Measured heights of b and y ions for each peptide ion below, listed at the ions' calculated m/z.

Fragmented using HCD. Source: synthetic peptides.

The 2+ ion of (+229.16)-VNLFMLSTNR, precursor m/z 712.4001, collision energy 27
175.119	59	y1
289.162	7	y2
329.239	100	b1
390.210	8	y3
443.282	31	b2
477.242	18	y4
556.366	35	b3
590.326	15	y5
721.366	19	y6
834.474	27	b5
868.435	24	y7
947.559	32	b6
981.519	11	y8
1034.591	8	b7
1095.562	48	y9
1249.681	9	b9

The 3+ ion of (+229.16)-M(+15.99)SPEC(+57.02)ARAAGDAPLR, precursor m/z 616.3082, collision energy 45
175.119	63	y1
288.203	2	y2
377.206	3	b1
385.256	11	y3
456.293	100	y4
463.762	1	y9^2
464.238	5	b2
499.281	3	y10^2
571.320	3	y5
579.296	7	y11^2
628.341	18	y6
643.817	1	y12^2
690.333	4	b4
692.344	20	y13^2
696.316	7	b11^2
699.378	14	y7
735.860	6	y14^2
770.416	19	y8

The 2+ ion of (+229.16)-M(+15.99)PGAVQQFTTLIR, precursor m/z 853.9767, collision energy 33
175.119	43	y1
288.203	5	y2
377.206	100	b1
401.287	7	y3
502.335	5	y4
531.280	4	b3
602.317	8	b4
603.382	3	y5
665.878	31	y12^2
701.385	11	b5
750.451	7	y6
829.444	7	b6
878.509	9	y7
957.503	6	b7
1006.568	17	y8
1105.636	9	y9
1176.674	6	y10
1233.695	6	y11
1330.748	78	y12

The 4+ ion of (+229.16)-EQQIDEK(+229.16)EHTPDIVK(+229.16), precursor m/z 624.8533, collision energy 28
294.718	1	y3^2
359.213	10	b1
376.276	68	y1
400.758	28	y5^2
451.281	5	y6^2
475.344	71	y2
487.271	13	b2
532.619	26	b9^3
566.302	36	b10^3
584.332	2	y8^2
588.428	48	y3
598.653	3	b11^3
615.330	28	b3
636.995	17	b12^3
665.374	30	b7^2
674.690	3	b13^3
703.455	33	y4
707.712	1	b14^3
728.414	6	b4
729.896	97	b8^2
798.425	38	b9^2
800.508	100	y5
843.441	29	b5
848.949	16	b10^2
884.996	4	y11^2
901.556	8	y6
954.989	4	b12^2
972.484	7	b6

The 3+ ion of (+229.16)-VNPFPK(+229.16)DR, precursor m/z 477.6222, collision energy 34
175.119	76	y1
290.146	2	y2
329.239	14	b1
372.732	11	y4^2
443.282	82	b2
494.793	21	y6^2
540.334	3	b3
551.814	24	y7^2
571.360	6	b6^2
628.874	100	b7^2
687.403	6	b4
744.457	12	y4
988.578	3	y6
1102.621	2	y7

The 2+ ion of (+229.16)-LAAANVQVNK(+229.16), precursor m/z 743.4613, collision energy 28
343.254	100	b1
376.276	38	y1
414.291	79	b2
485.328	55	b3
490.319	56	y2
556.366	66	b4
589.387	43	y3
670.409	64	b5
717.446	64	y4
769.477	61	b6
816.514	31	y5
897.536	49	b7
930.557	46	y6
996.604	55	b8
1001.594	56	y7
1072.631	51	y8
1143.668	83	y9

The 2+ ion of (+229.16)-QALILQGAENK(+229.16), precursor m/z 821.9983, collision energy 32
358.229	62	b1
376.276	25	y1
429.266	67	b2
490.319	34	y2
542.350	100	b3
619.361	18	y3
655.434	80	b4
690.398	12	y4
747.420	60	y5
768.518	40	b5
875.478	35	y6
896.577	26	b6
953.598	10	b7
988.562	58	y7
1024.635	8	b8
1101.646	30	y8
1153.678	8	b9
1214.731	15	y9
1267.721	5	b10
1285.768	23	y10

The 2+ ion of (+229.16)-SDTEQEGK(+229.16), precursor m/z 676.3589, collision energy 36
376.276	15	y1
432.229	100	b2
433.297	58	y2
533.277	19	b3
562.340	25	y3
662.319	47	b4
690.398	21	y4
790.378	40	b5
919.421	46	b6
920.489	82	y6
1035.516	16	y7

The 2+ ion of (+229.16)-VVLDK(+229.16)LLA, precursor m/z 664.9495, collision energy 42
203.139	1	y2
329.239	100	b1
428.307	63	b2
507.342	43	b5^2
541.391	24	b3
563.884	33	b6^2
620.426	12	b7^2
656.418	69	b4
673.481	44	y4
788.508	12	y5
901.592	13	y6
1000.660	16	y7

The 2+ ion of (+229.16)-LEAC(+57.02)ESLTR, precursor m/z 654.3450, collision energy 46
175.119	100	y1
276.167	71	y2
343.254	22	b1
389.251	4	y3
472.297	43	b2
476.283	15	y4
543.334	30	b3
605.325	4	y5
703.365	20	b4
765.356	2	y6
832.407	18	b5
836.393	9	y7
919.439	8	b6
965.436	4	y8
1133.571	4	b8

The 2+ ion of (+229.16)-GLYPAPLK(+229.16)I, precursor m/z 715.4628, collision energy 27
287.192	6	b1
400.276	33	b2
489.360	8	y2
515.829	4	y7^2
563.339	100	b3
649.915	58	b8^2
660.392	5	b4
699.497	33	y4
731.429	24	b5
770.534	5	y5
867.586	87	y6
941.566	5	b7
1030.650	22	y7
1143.734	5	y8